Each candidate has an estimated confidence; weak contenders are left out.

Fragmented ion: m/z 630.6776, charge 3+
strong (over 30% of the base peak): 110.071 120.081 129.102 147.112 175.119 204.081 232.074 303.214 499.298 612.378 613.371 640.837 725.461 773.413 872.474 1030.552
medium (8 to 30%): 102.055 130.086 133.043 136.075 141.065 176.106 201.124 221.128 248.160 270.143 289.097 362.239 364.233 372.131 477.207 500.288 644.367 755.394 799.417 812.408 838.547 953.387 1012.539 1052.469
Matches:
#1 FTC(+57.02)KEATDVIIIHSKK 0.90
Formula: C84H140N22O25S
Intensity explained: 47%
Bond coverage: 7 of 15
Protein: Aminopeptidase N (ANPEP, P15144)
Residues: 111-126
Assignments:
y1-H2O+ 129.10
y5+ 612.38
immonium F 120.08
y6+ 725.46
y4+ 499.30
immonium H 110.07
b15++ 872.47
y1+ 147.11
b8+ 953.39
immonium C(cam) 133.04
y1-NH3+ 130.09
y3+ 362.24
b8++ 477.21
a2+ 221.13
y7+ 838.55
b9+ 1052.47
internal IIH 364.23
immonium E 102.06
b14-H2O++ 799.42

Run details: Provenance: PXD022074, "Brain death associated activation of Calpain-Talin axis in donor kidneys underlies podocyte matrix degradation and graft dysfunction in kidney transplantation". Taxon: Homo sapiens. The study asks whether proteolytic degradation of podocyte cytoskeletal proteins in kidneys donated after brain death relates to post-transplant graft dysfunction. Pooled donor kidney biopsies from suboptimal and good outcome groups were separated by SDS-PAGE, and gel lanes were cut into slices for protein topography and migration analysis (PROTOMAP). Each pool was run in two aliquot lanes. Sample details: run type: fraction series; material: kidney cortex biopsy, pooled; fraction: gel slice 06. The proteins were cleaved with trypsin. Mass spectrometer: Q Exactive HF.